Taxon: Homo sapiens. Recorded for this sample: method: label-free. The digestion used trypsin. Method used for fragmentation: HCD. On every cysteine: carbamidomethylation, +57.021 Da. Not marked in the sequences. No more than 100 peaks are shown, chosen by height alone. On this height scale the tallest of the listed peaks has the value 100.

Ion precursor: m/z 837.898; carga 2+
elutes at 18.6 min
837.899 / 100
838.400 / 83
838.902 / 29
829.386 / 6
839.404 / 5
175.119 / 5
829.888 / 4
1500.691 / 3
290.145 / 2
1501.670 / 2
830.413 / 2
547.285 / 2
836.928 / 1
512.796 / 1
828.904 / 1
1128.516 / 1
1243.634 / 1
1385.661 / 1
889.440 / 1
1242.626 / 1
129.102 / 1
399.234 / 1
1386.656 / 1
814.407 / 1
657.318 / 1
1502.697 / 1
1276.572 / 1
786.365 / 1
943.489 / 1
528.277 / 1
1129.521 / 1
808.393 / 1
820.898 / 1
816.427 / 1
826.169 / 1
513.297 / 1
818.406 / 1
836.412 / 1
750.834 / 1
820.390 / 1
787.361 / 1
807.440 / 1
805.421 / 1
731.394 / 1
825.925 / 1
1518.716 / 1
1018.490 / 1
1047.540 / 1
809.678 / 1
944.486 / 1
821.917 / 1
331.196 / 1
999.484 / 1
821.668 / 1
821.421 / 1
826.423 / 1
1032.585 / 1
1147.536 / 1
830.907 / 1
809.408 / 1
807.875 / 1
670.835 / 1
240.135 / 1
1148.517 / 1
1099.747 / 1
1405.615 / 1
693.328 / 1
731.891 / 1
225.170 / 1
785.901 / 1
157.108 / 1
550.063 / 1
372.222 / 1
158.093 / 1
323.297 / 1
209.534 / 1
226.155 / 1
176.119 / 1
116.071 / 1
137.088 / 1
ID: RLEEEEAAAEKEDR (confidence 0.99)
Elemental formula: C67H111N21O29
Calculated mass: 1673.7857 Da
Intensity explained: 92%
Protein: 28S rRNA (uridine-N(3))-methyltransferase (SPOUT1, Q5T280)
Fragment matches:
157.108: y1-H2O+
158.093: y1-NH3+
175.119: y1+
290.145: y2+
399.234: b3+
528.277: b4+
547.285: y4+
657.318: b5+
693.328: b12++
750.834: b13++
786.365: b6+
787.361: b6+ iso1
818.406: y7+
828.904: precursor-H2O++
829.386: precursor-NH3++
829.888: precursor-NH3++ iso1
837.899: precursor++
838.400: precursor++ iso1
838.902: precursor++ iso2
839.404: precursor++ iso3
889.440: y8+
999.484: b9+
1018.490: y9+
1128.516: b10+
1129.521: b10+ iso1
1147.536: y10+
1276.572: y11+
1385.661: b12+
1386.656: b12+ iso1
1405.615: y12+
1500.691: b13+
1501.670: y13-NH3+
1518.716: y13+